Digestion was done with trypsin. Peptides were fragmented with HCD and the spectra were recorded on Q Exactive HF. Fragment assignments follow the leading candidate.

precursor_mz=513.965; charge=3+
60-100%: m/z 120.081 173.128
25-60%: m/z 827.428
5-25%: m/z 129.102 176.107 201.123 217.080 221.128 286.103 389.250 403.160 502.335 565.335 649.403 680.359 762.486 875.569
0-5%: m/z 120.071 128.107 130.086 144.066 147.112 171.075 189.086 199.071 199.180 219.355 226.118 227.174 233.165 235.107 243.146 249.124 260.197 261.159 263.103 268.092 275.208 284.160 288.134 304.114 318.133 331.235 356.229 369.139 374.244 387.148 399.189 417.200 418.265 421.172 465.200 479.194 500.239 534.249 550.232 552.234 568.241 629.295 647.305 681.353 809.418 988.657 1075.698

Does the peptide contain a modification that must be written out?
None to report.

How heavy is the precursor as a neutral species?
1538.873 Da. Working: subtract the proton mass 1.00728 from the m/z, then multiply by 3.

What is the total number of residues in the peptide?
Number of residues: 13.

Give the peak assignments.
y1 147.11
y2 275.21
y3 389.25
y4 502.34
y5 649.40
y6 762.49
y7 875.57
y8 988.66
y9 1075.70
b2 249.12
b4 465.20
b5 552.23
y1-H2O 129.10
y1-NH3 130.09
b6-H2O 647.31
a2 221.13
int(DTS-H2O) 286.10
int(DTS) 304.11
int(LNK) 356.23
int(ILF) 374.24
int(DTSI) 417.20
Imm-F 120.08

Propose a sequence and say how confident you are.
- FTDTSIILFLNKK, 99%

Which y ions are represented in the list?
y1, y2, y3, y4, y5, y6, y7, y8 and y9.

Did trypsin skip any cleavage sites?
1: after K12.

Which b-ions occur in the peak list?
b2, b4 and b5.